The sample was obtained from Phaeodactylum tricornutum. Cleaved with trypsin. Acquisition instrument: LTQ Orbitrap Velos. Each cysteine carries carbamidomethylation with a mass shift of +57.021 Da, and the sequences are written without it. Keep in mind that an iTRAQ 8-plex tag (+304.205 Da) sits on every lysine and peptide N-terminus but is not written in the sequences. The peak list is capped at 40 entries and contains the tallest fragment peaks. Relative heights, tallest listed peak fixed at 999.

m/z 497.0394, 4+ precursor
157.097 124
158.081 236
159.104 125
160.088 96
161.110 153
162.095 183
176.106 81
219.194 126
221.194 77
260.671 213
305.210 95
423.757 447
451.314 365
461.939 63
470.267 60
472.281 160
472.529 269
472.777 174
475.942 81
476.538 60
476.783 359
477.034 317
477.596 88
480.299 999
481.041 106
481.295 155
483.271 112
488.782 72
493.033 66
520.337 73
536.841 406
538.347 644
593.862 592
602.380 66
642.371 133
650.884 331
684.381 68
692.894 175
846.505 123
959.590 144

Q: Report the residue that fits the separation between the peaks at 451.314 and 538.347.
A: Delta = 87.033; match: serine (S) (residue mass 87.032).

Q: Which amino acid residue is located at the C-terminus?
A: Lysine, symbol K.

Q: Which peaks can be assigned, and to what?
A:
m/z 260.67: y2-H2O 2+
m/z 305.21: tag ion
m/z 423.76: b5 2+
m/z 451.31: y1
m/z 480.30: b6 2+
m/z 481.04: precursor-CH4SO 4+
m/z 481.30: precursor-CH4SO 4+ M+1
m/z 520.34: y2-H2O
m/z 536.84: b7 2+
m/z 538.35: y2
m/z 593.86: b8 2+
m/z 642.37: b9-NH3 2+
m/z 650.88: b9 2+
m/z 846.51: b5
m/z 959.59: b6

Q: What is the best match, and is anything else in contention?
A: RQSAVIINNM[Oxidation]SK
Assignment confidence: high, 99%
Competing matches: none found

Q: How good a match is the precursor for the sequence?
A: With a calculated m/z of 497.0410, the error comes to -3.2 ppm.

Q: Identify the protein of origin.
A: ABC transporter domain-containing protein (PHATRDRAFT_27838, B7G0T6), residues 248 to 259.